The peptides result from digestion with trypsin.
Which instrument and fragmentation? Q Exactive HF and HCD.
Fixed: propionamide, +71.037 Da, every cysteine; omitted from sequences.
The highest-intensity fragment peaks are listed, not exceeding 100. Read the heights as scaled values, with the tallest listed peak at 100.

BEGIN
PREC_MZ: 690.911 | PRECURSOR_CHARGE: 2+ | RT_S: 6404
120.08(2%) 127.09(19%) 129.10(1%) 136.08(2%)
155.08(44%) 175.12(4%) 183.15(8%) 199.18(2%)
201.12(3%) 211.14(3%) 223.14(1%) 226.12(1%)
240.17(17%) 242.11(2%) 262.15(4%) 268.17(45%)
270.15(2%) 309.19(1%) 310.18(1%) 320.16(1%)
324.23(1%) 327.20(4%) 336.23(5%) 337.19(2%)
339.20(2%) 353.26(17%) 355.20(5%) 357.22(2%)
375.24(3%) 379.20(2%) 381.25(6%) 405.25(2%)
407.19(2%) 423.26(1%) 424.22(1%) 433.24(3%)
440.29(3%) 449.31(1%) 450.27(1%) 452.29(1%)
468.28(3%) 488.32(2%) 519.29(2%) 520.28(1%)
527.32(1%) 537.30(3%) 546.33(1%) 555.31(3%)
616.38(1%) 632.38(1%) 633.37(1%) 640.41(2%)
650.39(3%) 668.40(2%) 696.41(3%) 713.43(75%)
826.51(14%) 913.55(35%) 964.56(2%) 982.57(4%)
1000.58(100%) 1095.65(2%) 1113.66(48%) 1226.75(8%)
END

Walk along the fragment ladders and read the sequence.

Precursor m/z 690.911 at 2+ works out to 1379.807 Da neutral mass.

Here is the y series, read from the C-terminus and starting from water plus a proton (19.018):
y1 175.12: +156.10 = R
y2 262.15: +87.03 = S
y3 375.24: +113.09 = L/I
y4 488.32: +113.08 = L/I
y5 616.38: +128.06 = Q
y6 713.43: +97.05 = P
y7 826.51: +113.08 = L/I
y8 913.55: +87.04 = S
y9 1000.58: +87.03 = S
y10 1113.66: +113.08 = L/I
y11 1226.75: +113.09 = L/I
Spacing between the final y ion and MH+: 154.06 = perhaps G + P (order unknown)

We read the b series from the N-terminus, starting from a proton (1.007):
b2 155.08: +154.07 = perhaps G + P (order unknown)
b3 268.17: +113.09 = L/I
b4 381.25: +113.08 = L/I
b5 468.28: +87.03 = S
b6 555.31: +87.03 = S
b7 668.40: +113.09 = L/I

Reading, N- to C-terminus: [gap 154.07]LLSSLPQLLSR (unresolved stretches are given as masses). Each L may be isoleucine.

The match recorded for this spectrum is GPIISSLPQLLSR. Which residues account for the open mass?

154.07 = GP (calculated 154.074)
Peptide mass: 1379.814 Da (calculated).

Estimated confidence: 0.99
What each peak is: 175.12 = y1 | 262.15 = y2 | 375.24 = y3 | 488.32 = y4 | 616.38 = y5 | 713.43 = y6 | 357.22 = y6(2+) | 826.51 = y7 | 913.55 = y8 | 1000.58 = y9 | 1113.66 = y10 | 1226.75 = y11 | 155.08 = b2 | 268.17 = b3 | 381.25 = b4 | 468.28 = b5 | 555.31 = b6 | 668.40 = b7 | 696.41 = y6-NH3 | 405.25 = y7-NH3(2+) | 982.57 = y9-H2O | 1095.65 = y10-H2O | 450.27 = b5-H2O | 537.30 = b6-H2O | 650.39 = b7-H2O | 127.09 = a2 | 240.17 = a3 | 353.26 = a4 | 440.29 = a5 | 527.32 = a6 | 640.41 = a7 | 183.15 = internal PI-CO | 201.12 = internal IS | 211.14 = internal PI | 226.12 = internal PQ | 324.23 = internal PII | 339.20 = internal LPQ | 452.29 = internal LPQL